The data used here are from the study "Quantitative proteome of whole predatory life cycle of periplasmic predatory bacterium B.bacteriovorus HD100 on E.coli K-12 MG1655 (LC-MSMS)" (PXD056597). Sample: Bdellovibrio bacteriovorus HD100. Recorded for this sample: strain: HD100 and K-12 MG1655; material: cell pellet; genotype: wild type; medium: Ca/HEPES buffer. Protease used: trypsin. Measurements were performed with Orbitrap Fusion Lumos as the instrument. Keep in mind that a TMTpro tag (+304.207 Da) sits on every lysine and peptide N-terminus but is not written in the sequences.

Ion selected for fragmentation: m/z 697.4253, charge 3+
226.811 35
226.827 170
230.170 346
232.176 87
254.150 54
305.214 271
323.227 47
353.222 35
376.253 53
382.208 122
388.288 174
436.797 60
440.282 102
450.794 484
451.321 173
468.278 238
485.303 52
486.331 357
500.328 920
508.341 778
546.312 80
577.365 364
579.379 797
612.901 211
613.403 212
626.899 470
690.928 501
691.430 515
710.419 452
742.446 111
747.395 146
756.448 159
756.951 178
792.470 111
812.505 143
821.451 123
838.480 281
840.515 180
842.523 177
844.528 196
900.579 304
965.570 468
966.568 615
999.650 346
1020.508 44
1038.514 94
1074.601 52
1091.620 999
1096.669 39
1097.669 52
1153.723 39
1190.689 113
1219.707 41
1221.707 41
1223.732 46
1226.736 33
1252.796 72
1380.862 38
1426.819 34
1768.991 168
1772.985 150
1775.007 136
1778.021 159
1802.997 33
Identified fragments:
- 451.321: y1
- 508.341: y2
- 579.379: y3
- 710.419: y4
- 838.480: y5
- 1091.620: y8
- 546.312: y8^2+
- 1190.689: y9
- 468.278: b1
- 900.579: b2
- 450.794: b2^2+
- 999.650: b3
- 500.328: b3^2+
- 1153.723: b5
- 577.365: b5^2+
- 1252.796: b6
- 626.899: b6^2+
- 1380.862: b7
- 690.928: b7^2+
- 756.448: b8^2+
- 821.451: y5-17
- 1074.601: y8-17
- 440.282: a1
- 254.150: int(VPG)
- 382.208: int(PGVQ)
- 305.214: cleaved tag
- 691.430: b7^2+ M+1
- 756.951: b8^2+ M+1
ID: YKVPGVQMAGK (prob. 99%)
PTMs: only the fixed ones; Molecular formula: C77[13C]21H163N17[15N]6O23S; Calculated mass: 2089.2540 Da; Error: +0.1 ppm; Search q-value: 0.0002; Source protein: Penicillin-binding protein (Bd2460, Q6MKD9); Location: 549-559; Neutral mass: 2089.254 Da